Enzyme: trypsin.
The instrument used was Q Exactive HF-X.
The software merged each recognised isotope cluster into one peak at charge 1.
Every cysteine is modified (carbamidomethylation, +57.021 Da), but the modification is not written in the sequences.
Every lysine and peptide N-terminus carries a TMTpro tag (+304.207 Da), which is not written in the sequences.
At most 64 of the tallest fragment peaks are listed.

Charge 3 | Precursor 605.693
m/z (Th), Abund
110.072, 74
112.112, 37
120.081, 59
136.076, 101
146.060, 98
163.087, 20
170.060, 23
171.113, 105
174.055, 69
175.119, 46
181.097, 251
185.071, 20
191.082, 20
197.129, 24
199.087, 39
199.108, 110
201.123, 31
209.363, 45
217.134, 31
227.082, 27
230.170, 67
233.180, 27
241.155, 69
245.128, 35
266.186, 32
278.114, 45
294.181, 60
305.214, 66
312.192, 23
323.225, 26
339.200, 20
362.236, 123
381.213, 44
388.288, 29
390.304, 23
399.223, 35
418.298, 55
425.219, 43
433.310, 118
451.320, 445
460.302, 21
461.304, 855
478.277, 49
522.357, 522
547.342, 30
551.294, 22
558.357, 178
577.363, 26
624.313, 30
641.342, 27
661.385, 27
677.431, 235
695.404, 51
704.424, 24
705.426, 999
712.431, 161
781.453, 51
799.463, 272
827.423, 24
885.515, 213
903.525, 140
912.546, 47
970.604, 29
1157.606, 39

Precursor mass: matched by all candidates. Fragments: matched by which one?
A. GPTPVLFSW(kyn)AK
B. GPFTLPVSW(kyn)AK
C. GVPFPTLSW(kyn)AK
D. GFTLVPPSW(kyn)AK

Answer: C
Matches (b and y ions) = 5 for A, 5 for B, 10 for C and 5 for D.

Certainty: 90%
Ion assignments: y1 = 451.32, y2 = 522.36, y3 = 712.43, y4 = 799.46, y5 = 912.55, b1 = 362.24, b2 = 461.30, b3 = 558.36, b4 = 705.43, b6 = 903.53, y3-NH3 = 695.40, y4-H2O = 781.45, b6-H2O = 885.52, a2 = 433.31, a4 = 677.43, int. PT-CO = 171.11, int. PT-H2O = 181.10, int. VP = 197.13, int. PT = 199.11, int. LS = 201.12, int. PF-CO = 217.13, int. PF = 245.13, int. SW(kyn) = 278.11, int. PTL-H2O = 294.18, int. PTL = 312.19, int. PTLS = 399.22, imm F = 120.08, cleaved tag = 305.21